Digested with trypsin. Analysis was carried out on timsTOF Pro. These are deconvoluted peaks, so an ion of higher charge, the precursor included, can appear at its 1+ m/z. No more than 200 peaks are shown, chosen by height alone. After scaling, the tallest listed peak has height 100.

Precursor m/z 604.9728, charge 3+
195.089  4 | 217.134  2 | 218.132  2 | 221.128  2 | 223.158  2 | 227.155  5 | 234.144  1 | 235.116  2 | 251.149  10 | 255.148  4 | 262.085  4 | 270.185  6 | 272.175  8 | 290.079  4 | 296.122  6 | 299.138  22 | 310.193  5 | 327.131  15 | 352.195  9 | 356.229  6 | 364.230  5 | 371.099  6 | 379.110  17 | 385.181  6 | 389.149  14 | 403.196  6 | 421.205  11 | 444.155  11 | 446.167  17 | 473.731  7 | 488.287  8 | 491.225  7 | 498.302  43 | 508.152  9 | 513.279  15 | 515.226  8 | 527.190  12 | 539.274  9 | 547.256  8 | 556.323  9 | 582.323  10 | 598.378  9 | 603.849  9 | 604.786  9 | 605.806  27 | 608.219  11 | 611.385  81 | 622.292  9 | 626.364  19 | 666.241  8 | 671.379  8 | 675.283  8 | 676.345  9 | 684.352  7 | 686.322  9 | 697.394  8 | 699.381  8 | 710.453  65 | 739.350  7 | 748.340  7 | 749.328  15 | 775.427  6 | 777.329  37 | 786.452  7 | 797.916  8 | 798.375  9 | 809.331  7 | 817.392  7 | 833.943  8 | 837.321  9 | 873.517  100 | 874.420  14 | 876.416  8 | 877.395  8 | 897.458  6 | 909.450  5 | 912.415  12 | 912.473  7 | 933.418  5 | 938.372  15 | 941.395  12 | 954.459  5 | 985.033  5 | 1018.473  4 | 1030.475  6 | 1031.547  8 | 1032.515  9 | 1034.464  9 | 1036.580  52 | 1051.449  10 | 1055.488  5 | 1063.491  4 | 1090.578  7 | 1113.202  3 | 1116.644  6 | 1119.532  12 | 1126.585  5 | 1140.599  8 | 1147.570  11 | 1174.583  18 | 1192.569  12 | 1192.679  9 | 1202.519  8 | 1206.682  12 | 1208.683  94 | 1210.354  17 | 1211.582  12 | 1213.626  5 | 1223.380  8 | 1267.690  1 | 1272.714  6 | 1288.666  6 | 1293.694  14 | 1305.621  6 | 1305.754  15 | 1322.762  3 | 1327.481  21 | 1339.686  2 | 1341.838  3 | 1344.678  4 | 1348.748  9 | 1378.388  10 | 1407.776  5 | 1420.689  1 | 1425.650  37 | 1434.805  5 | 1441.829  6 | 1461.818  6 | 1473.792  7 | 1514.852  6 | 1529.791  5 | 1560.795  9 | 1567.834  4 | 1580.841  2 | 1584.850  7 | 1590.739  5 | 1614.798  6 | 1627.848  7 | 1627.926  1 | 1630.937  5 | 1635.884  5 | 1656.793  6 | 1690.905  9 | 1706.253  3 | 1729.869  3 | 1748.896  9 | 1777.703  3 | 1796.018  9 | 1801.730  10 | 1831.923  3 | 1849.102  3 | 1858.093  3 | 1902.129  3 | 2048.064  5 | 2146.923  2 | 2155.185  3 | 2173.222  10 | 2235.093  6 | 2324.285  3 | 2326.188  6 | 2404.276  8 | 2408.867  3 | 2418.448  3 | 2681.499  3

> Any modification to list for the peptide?
Yes, oxidation on M1 and carbamidomethylation on C3.

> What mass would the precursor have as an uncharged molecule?
1811.897 Da, calculated as (m/z − 1.00728) × 3.

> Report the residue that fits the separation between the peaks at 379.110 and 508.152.
The distance between the peaks is 129.042, which fits the residue mass of glutamate (E), 129.043.

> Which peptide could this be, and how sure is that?
1) M(ox)AC(cam)EVGLYYVLHITK (0.99)

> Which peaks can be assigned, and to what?
y4 = 498.30, y5 = 611.39, y6 = 710.45, y7 = 873.52, y8 = 1036.58, y10 = 1206.68, y11 = 1305.75, y12 = 1434.81, y13(2+) = 797.92, b3 = 379.11, b4 = 508.15, b7 = 777.33, b10 = 1202.52, b4-CH4SO = 444.16, a7 = 749.33, int HIT = 352.20, int LHI = 364.23, int C(cam)EV = 389.15, int C(cam)EVG = 446.17, int YVLH = 513.28